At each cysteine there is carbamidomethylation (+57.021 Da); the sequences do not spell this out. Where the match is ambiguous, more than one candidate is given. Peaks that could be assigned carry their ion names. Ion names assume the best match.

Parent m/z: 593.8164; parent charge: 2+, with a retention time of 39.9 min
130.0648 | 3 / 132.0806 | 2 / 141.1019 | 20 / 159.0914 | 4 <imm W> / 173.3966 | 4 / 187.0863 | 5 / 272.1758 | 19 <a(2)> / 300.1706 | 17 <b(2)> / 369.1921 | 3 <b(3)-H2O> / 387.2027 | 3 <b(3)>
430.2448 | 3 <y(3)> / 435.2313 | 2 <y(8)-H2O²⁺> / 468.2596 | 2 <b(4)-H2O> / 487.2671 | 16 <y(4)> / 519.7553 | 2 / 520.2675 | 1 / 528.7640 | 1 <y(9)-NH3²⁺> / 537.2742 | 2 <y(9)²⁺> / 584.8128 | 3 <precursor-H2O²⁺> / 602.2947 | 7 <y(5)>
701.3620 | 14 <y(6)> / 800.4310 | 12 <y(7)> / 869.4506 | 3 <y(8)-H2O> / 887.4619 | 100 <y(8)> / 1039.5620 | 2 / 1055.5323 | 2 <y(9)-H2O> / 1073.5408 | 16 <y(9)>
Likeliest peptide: IWSVVDGPWK (99%)
Modifications: none
Chemical formula: C58H83N13O14
Bond coverage: 7 of 9
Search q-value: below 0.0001
Specificity: one end was not made by the enzyme
Stretches of unproven order: P8-K10

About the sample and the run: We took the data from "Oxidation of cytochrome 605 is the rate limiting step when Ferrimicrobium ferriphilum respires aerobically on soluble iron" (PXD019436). Organism(s): Ferrimicrobium acidiphilum DSM 19497. Experimental condition: run type: fraction series; strain: DSM 19497; material: cells; fraction: basic reverse phase fraction 03. Protein cleavage by trypsin. MS2 spectra: HCD, acquired on Orbitrap Fusion.